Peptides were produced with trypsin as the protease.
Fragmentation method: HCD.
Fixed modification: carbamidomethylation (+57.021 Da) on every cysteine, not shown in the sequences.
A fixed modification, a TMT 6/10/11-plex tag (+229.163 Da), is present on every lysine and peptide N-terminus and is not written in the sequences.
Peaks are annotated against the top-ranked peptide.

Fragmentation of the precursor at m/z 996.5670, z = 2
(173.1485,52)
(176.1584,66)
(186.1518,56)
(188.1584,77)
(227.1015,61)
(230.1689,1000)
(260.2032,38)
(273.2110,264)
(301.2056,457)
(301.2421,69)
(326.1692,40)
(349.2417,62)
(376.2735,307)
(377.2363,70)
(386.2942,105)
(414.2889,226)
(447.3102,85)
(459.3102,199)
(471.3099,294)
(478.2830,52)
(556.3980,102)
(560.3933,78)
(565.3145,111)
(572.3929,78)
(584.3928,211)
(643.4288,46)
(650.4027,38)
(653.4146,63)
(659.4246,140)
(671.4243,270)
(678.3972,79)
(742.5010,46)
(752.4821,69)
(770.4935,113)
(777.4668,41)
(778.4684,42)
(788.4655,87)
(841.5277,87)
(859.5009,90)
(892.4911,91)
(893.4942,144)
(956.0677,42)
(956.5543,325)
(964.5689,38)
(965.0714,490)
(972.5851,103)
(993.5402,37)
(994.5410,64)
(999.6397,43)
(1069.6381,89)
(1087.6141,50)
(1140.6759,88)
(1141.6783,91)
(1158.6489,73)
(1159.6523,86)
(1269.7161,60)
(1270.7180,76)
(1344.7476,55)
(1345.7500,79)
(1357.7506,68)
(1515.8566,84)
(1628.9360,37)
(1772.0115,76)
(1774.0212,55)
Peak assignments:
230.1689 tag ion
273.2110 a1
301.2056 b1
376.2735 y1
386.2942 a2
414.2889 b2
459.3102 y2-CH4SO
471.3099 b3
556.3980 a4
572.3929 y3-CH4SO
584.3928 b4
643.4288 a5
653.4146 b5-H2O
659.4246 y4-CH4SO
671.4243 b5
742.5010 a6
752.4821 b6-H2O
770.4935 b6
788.4655 y5-CH4SO
841.5277 b7
859.5009 y6-CH4SO
956.5543 b8
964.5689 parent-CH4SO^2
972.5851 y7-CH4SO
1069.6381 b9
1087.6141 y8-CH4SO
1140.6759 b10
1141.6783 b10 13C
1158.6489 y9-CH4SO
1159.6523 y9-CH4SO 13C
1269.7161 b11
1270.7180 b11 13C
1344.7476 y11-CH4SO
1345.7500 y11-CH4SO 13C
Possible identities:
  AIGLSVADLAESIM(ox)K (0.99)
PTMs: oxidation on M14
Precursor mass error: -9.2 ppm
Share of listed intensity explained: 70%
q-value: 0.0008
Observed mass: 1991.119 Da
Peptide ends: one end was not made by the enzyme
Order not fixed by the main ion series: S12-M14